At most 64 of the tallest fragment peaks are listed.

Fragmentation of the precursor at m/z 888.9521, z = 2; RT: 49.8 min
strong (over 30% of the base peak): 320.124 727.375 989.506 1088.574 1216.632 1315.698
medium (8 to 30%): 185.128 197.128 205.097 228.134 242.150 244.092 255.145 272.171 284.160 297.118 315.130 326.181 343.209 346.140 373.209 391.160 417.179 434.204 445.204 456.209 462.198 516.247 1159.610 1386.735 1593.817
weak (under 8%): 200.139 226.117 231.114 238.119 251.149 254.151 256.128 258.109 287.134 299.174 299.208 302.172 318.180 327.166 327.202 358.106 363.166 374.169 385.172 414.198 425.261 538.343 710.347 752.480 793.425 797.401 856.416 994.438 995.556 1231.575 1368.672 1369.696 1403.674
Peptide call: FGDAAVGAVVYPSAEAPR
Est. probability: 0.99
Formula: C80H121N21O25 | Monoisotopic mass: 1775.8842 Da | Mass error: +3.0 ppm | Measured neutral mass: 1775.890 Da | Residues whose order the peaks leave open: F1-G2, V10-Y11, P12-E15, P17-R18
Peak identities: [(272.171, "y2"), (343.209, "y3"), (727.375, "y7"), (989.506, "y9"), (1088.574, "y10"), (1159.610, "y11"), (1216.632, "y12"), (1315.698, "y13"), (1386.735, "y14"), (205.097, "b2"), (320.124, "b3"), (391.160, "b4"), (462.198, "b5"), (255.145, "y2-NH3"), (326.181, "y3-NH3"), (710.347, "y7-NH3"), (363.166, "a4"), (434.204, "a5"), (228.134, "int(AVG)"), (238.119, "int(PSA-H2O)"), (242.150, "int(AAV)"), (244.092, "int(GDA)"), (256.128, "int(PSA)"), (258.109, "int(DAA)"), (315.130, "int(GDAA)"), (327.202, "int(VGAV)"), (385.172, "int(PSAE)"), (456.209, "int(PSAEA)")]

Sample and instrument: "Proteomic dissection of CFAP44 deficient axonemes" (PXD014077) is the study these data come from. Sample: Leishmania mexicana MHOM/GT/2001/U1103. Experimental condition: strain: MHOM/GT/2001/U1103 Cas9 T7; material: flagellar skeletons (axonemes) of promastigotes; genotype: parental (Cas9 T7); extract: detergent- and salt-insoluble flagellar skeleton fraction. Proteins were digested with trypsin. These are HCD spectra acquired on Q Exactive.